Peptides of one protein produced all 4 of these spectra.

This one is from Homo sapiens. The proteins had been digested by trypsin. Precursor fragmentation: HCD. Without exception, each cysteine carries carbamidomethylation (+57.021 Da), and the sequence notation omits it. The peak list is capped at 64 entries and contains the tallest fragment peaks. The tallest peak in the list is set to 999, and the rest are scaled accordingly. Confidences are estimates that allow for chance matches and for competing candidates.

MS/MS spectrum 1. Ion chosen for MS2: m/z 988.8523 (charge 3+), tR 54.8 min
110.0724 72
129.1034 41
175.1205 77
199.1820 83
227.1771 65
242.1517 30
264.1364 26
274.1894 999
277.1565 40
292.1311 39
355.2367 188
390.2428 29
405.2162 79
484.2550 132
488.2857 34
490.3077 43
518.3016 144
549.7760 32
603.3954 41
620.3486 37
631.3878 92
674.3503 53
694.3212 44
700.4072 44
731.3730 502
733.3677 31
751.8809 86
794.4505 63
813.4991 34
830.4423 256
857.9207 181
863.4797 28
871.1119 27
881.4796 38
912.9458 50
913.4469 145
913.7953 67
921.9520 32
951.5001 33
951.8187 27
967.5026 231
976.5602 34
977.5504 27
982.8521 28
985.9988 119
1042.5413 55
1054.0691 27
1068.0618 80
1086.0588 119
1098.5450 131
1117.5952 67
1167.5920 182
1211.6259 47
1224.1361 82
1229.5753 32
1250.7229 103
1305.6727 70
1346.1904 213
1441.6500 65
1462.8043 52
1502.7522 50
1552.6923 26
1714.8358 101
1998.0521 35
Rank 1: LLQYLYSLKQPDGSFLMHVGGEVDVR (near certain)
Assignments: H immonium (110.0724); y1 (175.1205); a2 (199.1820); b2 (227.1771); LQ internal (242.1517); QY-CO internal (264.1364); y2 (274.1894); YL internal (277.1565); QY internal (292.1311); b3 (355.2367); LQY internal (405.2162); y9^2+ (484.2550); y4 (488.2857); a4 (490.3077); b4 (518.3016); y10^2+ (549.7760); a5 (603.3954); b5 (631.3878); y6 (674.3503); y7 (731.3730); y14^2+ (751.8809); b6 (794.4505); y8 (830.4423); y16^2+ (857.9207); b7-H2O (863.4797); b7 (881.4796); y17-H2O^2+ (912.9458); y17^2+ (921.9520); y9 (967.5026); b8-H2O (976.5602); b8-NH3 (977.5504); prec-H2O^3+ (982.8521); y18^2+ (985.9988); y19^2+ (1042.5413); b18^2+ (1068.0618); y20^2+ (1086.0588); y10 (1098.5450); b19^2+ (1117.5952); y21^2+ (1167.5920); y11 (1211.6259); y22^2+ (1224.1361); b10 (1250.7229); y23^2+ (1305.6727); b24^2+ (1346.1904); b12 (1462.8043); y14 (1502.7522); y16 (1714.8358); b17 (1998.0521)

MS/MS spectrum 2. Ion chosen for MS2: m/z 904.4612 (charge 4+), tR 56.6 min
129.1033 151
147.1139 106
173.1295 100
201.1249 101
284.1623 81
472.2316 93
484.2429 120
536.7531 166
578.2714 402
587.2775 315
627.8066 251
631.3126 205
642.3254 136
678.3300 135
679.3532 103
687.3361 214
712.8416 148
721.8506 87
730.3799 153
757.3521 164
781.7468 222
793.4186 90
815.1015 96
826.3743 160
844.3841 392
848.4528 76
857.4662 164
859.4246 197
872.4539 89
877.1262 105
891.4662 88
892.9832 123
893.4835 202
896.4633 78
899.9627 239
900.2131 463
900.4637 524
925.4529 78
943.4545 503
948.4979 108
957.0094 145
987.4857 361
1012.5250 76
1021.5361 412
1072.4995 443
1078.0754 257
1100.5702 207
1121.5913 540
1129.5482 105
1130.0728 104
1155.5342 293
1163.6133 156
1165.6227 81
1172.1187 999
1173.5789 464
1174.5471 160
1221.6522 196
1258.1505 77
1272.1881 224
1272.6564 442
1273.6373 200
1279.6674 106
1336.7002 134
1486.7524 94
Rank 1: ERLQDDSVETVTSIEQAKVEEKIQEVFSSYK (near certain)
Assignments: y1-H2O (129.1033); y1 (147.1139); TV-CO internal (173.1295); TV internal (201.1249); b8^2+ (472.2316); y4 (484.2429); b9^2+ (536.7531); b10-H2O^2+ (578.2714); b10^2+ (587.2775); b11-H2O^2+ (627.8066); y5 (631.3126); b5 (642.3254); b12-H2O^2+ (678.3300); y11^2+ (679.3532); b12^2+ (687.3361); b13-H2O^2+ (721.8506); y6 (730.3799); b6 (757.3521); y20^3+ (781.7468); y13^2+ (793.4186); b7-H2O (826.3743); b7 (844.3841); y22^3+ (848.4528); y14^2+ (857.4662); y7 (859.4246); y23^3+ (891.4662); y15^2+ (892.9832); y15^2+ isotope (893.4835); prec-H2O^4+ (899.9627); prec-NH3^4+ (900.2131); prec-NH3^4+ isotope (900.4637); b8-H2O (925.4529); b8 (943.4545); y16-NH3^2+ (948.4979); y16^2+ (957.0094); y8 (987.4857); y17-H2O^2+ (1012.5250); y17^2+ (1021.5361); b9 (1072.4995); y18^2+ (1078.0754); y9 (1100.5702); y19^2+ (1121.5913); b10-H2O (1155.5342); y20-NH3^2+ (1163.6133); y20^2+ (1172.1187); y21^2+ (1221.6522); b22^2+ (1258.1505); y23^2+ (1336.7002); y12 (1486.7524)

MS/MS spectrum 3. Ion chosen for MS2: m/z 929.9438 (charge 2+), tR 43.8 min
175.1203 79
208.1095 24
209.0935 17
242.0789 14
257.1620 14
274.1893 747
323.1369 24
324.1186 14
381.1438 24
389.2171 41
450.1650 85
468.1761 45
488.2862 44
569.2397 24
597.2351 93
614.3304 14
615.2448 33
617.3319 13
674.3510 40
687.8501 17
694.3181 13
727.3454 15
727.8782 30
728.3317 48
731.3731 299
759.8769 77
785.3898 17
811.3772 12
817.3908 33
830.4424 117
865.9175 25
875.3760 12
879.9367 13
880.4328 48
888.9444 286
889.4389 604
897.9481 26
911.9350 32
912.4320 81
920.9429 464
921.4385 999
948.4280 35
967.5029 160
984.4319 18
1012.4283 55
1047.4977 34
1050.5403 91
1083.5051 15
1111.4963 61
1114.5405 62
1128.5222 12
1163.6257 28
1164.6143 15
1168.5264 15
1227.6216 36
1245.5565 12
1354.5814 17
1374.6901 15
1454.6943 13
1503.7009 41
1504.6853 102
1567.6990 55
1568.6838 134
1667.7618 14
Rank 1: QPDGSFLM(ox)HVGGEVDVR (near certain)
Assignments: y1 (175.1203); b2-H2O (208.1095); b2-NH3 (209.0935); y2-NH3 (257.1620); y2 (274.1893); b3-H2O (323.1369); b3-NH3 (324.1186); b4-NH3 (381.1438); y3 (389.2171); b5-NH3 (468.1761); y4 (488.2862); b6-NH3 (615.2448); y5 (617.3319); y6 (674.3510); y12^2+ (687.8501); b7-H2O (727.3454); y14-CH4SO^2+ (727.8782); b7-NH3 (728.3317); y7 (731.3731); y14^2+ (759.8769); y15-CH4SO^2+ (785.3898); y15^2+ (817.3908); y8 (830.4424); y16^2+ (865.9175); prec-CH4SO^2+ (897.9481); prec-H2O^2+ (920.9429); prec-NH3^2+ (921.4385); y9 (967.5029); b9-NH3 (1012.4283); y10-CH4SO (1050.5403); b10-NH3 (1111.4963); y10 (1114.5405); b10 (1128.5222); y11-CH4SO (1163.6257); b11-NH3 (1168.5264); y11 (1227.6216); b13-NH3 (1354.5814); y12 (1374.6901); b15-H2O (1567.6990); b15-NH3 (1568.6838); b16-NH3 (1667.7618)

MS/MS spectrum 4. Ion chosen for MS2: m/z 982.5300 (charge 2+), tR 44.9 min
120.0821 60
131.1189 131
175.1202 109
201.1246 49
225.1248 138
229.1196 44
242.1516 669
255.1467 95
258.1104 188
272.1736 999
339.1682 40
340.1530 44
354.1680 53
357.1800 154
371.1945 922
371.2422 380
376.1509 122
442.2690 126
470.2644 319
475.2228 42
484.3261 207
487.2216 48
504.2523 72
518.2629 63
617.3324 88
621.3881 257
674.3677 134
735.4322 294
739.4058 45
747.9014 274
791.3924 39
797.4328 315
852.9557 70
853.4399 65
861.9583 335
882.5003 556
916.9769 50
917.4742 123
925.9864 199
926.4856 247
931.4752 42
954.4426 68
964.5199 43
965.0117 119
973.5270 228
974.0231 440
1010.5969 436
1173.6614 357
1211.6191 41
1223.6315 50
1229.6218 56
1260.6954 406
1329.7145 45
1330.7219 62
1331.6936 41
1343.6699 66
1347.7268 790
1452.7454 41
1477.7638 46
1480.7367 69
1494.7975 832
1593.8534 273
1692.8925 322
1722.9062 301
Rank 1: IQEVFSSYKFNHLVPR (near certain)
Assignments: F immonium (120.0821); y1 (175.1202); EV-CO internal (201.1246); b2-NH3 (225.1248); EV internal (229.1196); b2 (242.1516); y2-NH3 (255.1467); QE internal (258.1104); y2 (272.1736); QEV-H2O internal (339.1682); b3-NH3 (354.1680); QEV internal (357.1800); b3 (371.1945); y3 (371.2422); a4 (442.2690); b4 (470.2644); y4 (484.3261); QEVF internal (504.2523); b5 (617.3324); y5 (621.3881); y11^2+ (674.3677); y6 (735.4322); y12^2+ (747.9014); b7 (791.3924); y13^2+ (797.4328); y14-H2O^2+ (852.9557); y14-NH3^2+ (853.4399); y14^2+ (861.9583); y7 (882.5003); y15-H2O^2+ (916.9769); y15-NH3^2+ (917.4742); y15^2+ (925.9864); y15^2+ isotope (926.4856); prec-H2O^2+ (973.5270); prec-NH3^2+ (974.0231); y8 (1010.5969); y9 (1173.6614); b10-H2O (1211.6191); b10 (1229.6218); y10 (1260.6954); y11-H2O (1329.7145); y11-H2O isotope (1330.7219); b11 (1343.6699); y11 (1347.7268); a12 (1452.7454); y12-NH3 (1477.7638); b12 (1480.7367); y12 (1494.7975); y13 (1593.8534); b14 (1692.8925); y14 (1722.9062)

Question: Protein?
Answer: Protein farnesyltransferase subunit beta (FNTB, P49356).

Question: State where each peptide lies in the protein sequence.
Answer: ERLQDDSVETVTSIEQAKVEEKIQEVFSSYK (33-63), IQEVFSSYKFNHLVPR (55-70), LLQYLYSLKQPDGSFLMHVGGEVDVR (177-202), QPDGSFLMHVGGEVDVR (186-202).

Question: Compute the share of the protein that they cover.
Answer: 64 of 437 amino acid residues (15%).